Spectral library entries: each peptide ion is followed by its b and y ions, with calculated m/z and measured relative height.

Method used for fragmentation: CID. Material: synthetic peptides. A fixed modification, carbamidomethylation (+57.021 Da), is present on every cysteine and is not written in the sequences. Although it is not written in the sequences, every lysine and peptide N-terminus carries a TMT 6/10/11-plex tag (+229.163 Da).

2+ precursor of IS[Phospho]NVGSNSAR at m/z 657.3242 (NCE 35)
246.1561 = 60 (y2);
267.6352 = 10 (y5²⁺);
333.1881 = 170 (y3);
343.2543 = 280 (b1);
447.2310 = 110 (y4);
486.2007 = 200 (y9²⁺);
510.2526 = 190 (b2);
534.2631 = 220 (y5);
591.2845 = 840 (y6);
624.2955 = 730 (b3);
690.3529 = 240 (y7);
723.3640 = 480 (b4);
780.3854 = 140 (b5);
804.3959 = 1000 (y8);
867.4175 = 20 (b6);
971.3942 = 150 (y9);
981.4604 = 70 (b7);
1068.4924 = 10 (b8);
1139.5295 = 170 (b9)

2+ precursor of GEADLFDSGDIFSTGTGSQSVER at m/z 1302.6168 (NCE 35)
416.2343 = 80 (b2);
487.2714 = 50 (b3);
490.2620 = 20 (y4);
602.2983 = 630 (b4);
705.3526 = 10 (y6);
715.3824 = 160 (b5);
762.3741 = 40 (y7);
814.3815 = 10 (y16²⁺);
862.4508 = 120 (b6);
863.4218 = 80 (y8);
920.4432 = 110 (y9);
977.4777 = 1000 (b7);
1021.4909 = 110 (y10);
1064.5098 = 60 (b8);
1108.5229 = 200 (y11);
1121.5312 = 30 (b9);
1236.5582 = 590 (b10);
1255.5913 = 220 (y12);
1349.6422 = 130 (b11);
1368.6754 = 610 (y13);
1483.7023 = 40 (y14);
1496.7107 = 130 (b12);
1540.7238 = 100 (y15);
1583.7427 = 40 (b13);
1627.7559 = 740 (y16);
1684.7904 = 30 (b14);
1741.8118 = 30 (b15);
1742.7827 = 130 (y17);
1842.8595 = 10 (b16);
1889.8512 = 70 (y18)

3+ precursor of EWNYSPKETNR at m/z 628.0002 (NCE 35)
289.1619 = 26 (y2);
359.2128 = 269 (b1);
390.2096 = 308 (y3);
438.7587 = 26 (y5²⁺);
487.2850 = 359 (y6²⁺);
519.2521 = 64 (y4);
530.8011 = 167 (y7²⁺);
545.2921 = 128 (b2);
612.3327 = 346 (y8²⁺);
659.3350 = 590 (b3);
669.3542 = 218 (y9²⁺);
682.3741 = 231 (b7²⁺);
746.8954 = 1000 (b8²⁺);
762.3939 = 885 (y10²⁺);
797.4193 = 192 (b9²⁺);
822.3984 = 282 (b4);
854.4408 = 808 (b10²⁺);
876.5101 = 51 (y5);
909.4304 = 231 (b5);
973.5628 = 154 (y6);
1060.5948 = 64 (y7);
1223.6582 = 13 (y8);
1337.7010 = 26 (y9)

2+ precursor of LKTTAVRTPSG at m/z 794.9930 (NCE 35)
260.1241 = 70 (y3);
343.2543 = 100 (b1);
344.1928 = 30 (y7²⁺);
361.1718 = 50 (y4);
487.3260 = 230 (b5²⁺);
517.2729 = 120 (y5);
536.8602 = 220 (b6²⁺);
614.9107 = 1000 (b7²⁺);
616.3413 = 120 (y6);
623.8694 = 390 (y10²⁺);
665.4346 = 350 (b8²⁺);
687.3784 = 120 (y7);
700.5121 = 250 (b2);
713.9609 = 60 (b9²⁺);
757.4769 = 290 (b10²⁺);
788.4261 = 50 (y8);
801.5599 = 60 (b3);
889.4738 = 260 (y9);
902.6075 = 100 (b4);
973.6447 = 220 (b5);
1072.7130 = 250 (b6);
1228.8142 = 40 (b7);
1246.7317 = 190 (y10);
1329.8618 = 20 (b8)

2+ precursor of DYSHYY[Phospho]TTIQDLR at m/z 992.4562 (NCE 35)
288.2030 = 380 (y2);
345.1971 = 330 (b1);
403.2299 = 50 (y3);
508.2605 = 250 (b2);
531.2885 = 170 (y4);
595.2925 = 220 (b3);
620.2497 = 20 (b7²⁺);
626.7841 = 20 (y9²⁺);
644.3726 = 100 (y5);
670.7735 = 50 (b8²⁺);
695.3135 = 100 (y10²⁺);
727.3156 = 40 (b9²⁺);
732.3514 = 360 (b4);
738.8296 = 10 (y11²⁺);
745.4203 = 160 (y6);
791.3448 = 40 (b10²⁺);
820.3613 = 210 (y12²⁺);
846.4680 = 240 (y7);
848.8583 = 230 (b11²⁺);
895.4147 = 270 (b5);
905.4003 = 160 (b12²⁺);
1089.4976 = 230 (y8);
1138.4445 = 160 (b6);
1239.4921 = 60 (b7);
1252.5609 = 410 (y9);
1340.5398 = 30 (b8);
1389.6199 = 270 (y10);
1453.6238 = 100 (b9);
1476.6519 = 260 (y11);
1581.6824 = 150 (b10);
1639.7152 = 350 (y12);
1696.7094 = 1000 (b11);
1809.7935 = 100 (b12)

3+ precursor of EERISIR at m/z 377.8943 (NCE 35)
175.1190 = 200 (y1);
244.6632 = 10 (y4²⁺);
288.2030 = 40 (y2);
322.7137 = 540 (y5²⁺);
359.2128 = 540 (b1);
387.2350 = 1000 (y6²⁺);
422.7399 = 170 (b5²⁺);
479.2820 = 200 (b6²⁺);
488.3191 = 630 (y4)

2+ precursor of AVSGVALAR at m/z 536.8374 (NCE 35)
175.1190 = 350 (y1);
246.1561 = 30 (y2);
301.2073 = 450 (b1);
359.2401 = 50 (y3);
400.2757 = 340 (b2);
430.2773 = 60 (y4);
487.3078 = 140 (b3);
529.3456 = 90 (y5);
544.3292 = 150 (b4);
586.3671 = 160 (y6);
643.3976 = 430 (b5);
673.3992 = 550 (y7);
714.4348 = 1000 (b6);
772.4676 = 600 (y8);
827.5188 = 660 (b7);
898.5559 = 650 (b8)

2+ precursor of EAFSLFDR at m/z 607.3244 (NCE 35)
175.1190 = 120 (y1);
290.1459 = 30 (y2);
359.2128 = 240 (b1);
430.2499 = 150 (b2);
437.2143 = 30 (y3);
550.2984 = 50 (y4);
577.3184 = 200 (b3);
637.3304 = 110 (y5);
664.3503 = 200 (b4);
777.4344 = 390 (b5);
784.3988 = 120 (y6);
855.4359 = 260 (y7);
924.5028 = 240 (b6);
1039.5298 = 1000 (b7)

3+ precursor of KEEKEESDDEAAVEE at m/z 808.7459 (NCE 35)
358.7390 = 15 (b2²⁺);
587.4281 = 31 (b1);
601.8892 = 15 (b4²⁺);
666.4105 = 46 (b5²⁺);
716.4707 = 815 (b2);
730.9318 = 77 (b6²⁺);
762.3152 = 15 (y7);
790.3622 = 31 (y12²⁺);
831.9613 = 215 (b8²⁺);
889.4748 = 323 (b9²⁺);
953.9961 = 154 (b10²⁺);
989.5146 = 308 (b11²⁺);
1025.0332 = 1000 (b12²⁺);
1074.5674 = 754 (b13²⁺);
1139.0887 = 108 (b14²⁺)

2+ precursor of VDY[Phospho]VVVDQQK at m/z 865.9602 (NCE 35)
329.2386 = 360 (b1);
376.2757 = 290 (y1);
444.2656 = 330 (b2);
504.3343 = 90 (y2);
632.3929 = 800 (y3);
687.2952 = 130 (b3);
701.8445 = 20 (y9²⁺);
747.4199 = 360 (y4);
786.3636 = 460 (b4);
846.4882 = 230 (y5);
885.4321 = 270 (b5);
945.5566 = 210 (y6);
984.5005 = 320 (b6);
1044.6251 = 90 (y7);
1099.5275 = 1000 (b7);
1227.5859 = 90 (b8);
1287.6548 = 210 (y8);
1355.6445 = 150 (b9);
1402.6816 = 420 (y9)